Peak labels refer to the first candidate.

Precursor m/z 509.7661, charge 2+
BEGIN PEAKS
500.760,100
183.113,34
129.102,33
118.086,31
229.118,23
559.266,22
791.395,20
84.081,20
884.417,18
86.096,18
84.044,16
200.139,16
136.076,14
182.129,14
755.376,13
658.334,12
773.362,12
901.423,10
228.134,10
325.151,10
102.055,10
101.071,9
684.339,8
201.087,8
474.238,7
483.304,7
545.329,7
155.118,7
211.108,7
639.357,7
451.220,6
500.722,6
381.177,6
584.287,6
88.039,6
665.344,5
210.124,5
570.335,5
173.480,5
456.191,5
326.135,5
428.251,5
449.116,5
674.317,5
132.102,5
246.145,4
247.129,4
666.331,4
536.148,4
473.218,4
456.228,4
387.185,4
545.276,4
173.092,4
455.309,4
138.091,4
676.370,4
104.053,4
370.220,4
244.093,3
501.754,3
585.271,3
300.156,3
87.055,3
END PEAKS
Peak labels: 118.09 [y1+ +V]; 247.13 [y2+ +E]; 545.33 [y5+ +KVA]; 676.37 [y6+ +M]; 791.40 [y7+ +D]; 228.13 [b2+ +QV]; 229.12 [y2-H2O+]; 300.16 [y3-H2O+]; 210.12 [b2-H2O+]; 211.11 [b2-NH3+]; 325.15 [b3-H2O+]; 326.14 [b3-NH3+]; 456.19 [b4-H2O+]; 584.29 [b5-H2O+]; 585.27 [b5-NH3+]; 684.34 [b6-NH3+]; 755.38 [b7-NH3+]; 884.42 [b8-NH3+]; 101.07 [a1+]; 200.14 [a2+]; 500.76 [prec-H2O++]; 173.09 [internal AE-CO]; 201.09 [internal AE]; 428.25 [internal KVAE]; 474.24 [internal VDMK]; 84.04 [immonium E-H2O]; 84.08 [immonium K-NH3]; 88.04 [immonium D]; 102.06 [immonium E]; 104.05 [immonium M]
Sequence: QVDMKVAEV
How sure: near certain, 99%
Theoretical neutral mass: 1017.5165 Da | Precursor mass error: +1.1 ppm | Matched intensity: 57% | Cleavages seen: 5 of 8 | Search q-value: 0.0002 | Protein: Short transient receptor potential channel 4-associated protein (TRPC4AP, Q8TEL6) | Residues: 641-649 | Observed mass: 1017.518 Da | Residues the ladder does not order: Q1-V2, K5-A7

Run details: The specimen is from Homo sapiens. Take into account that no protease digestion was applied to these peptides. For these measurements the instrument was Orbitrap Fusion and fragmentation was done by HCD.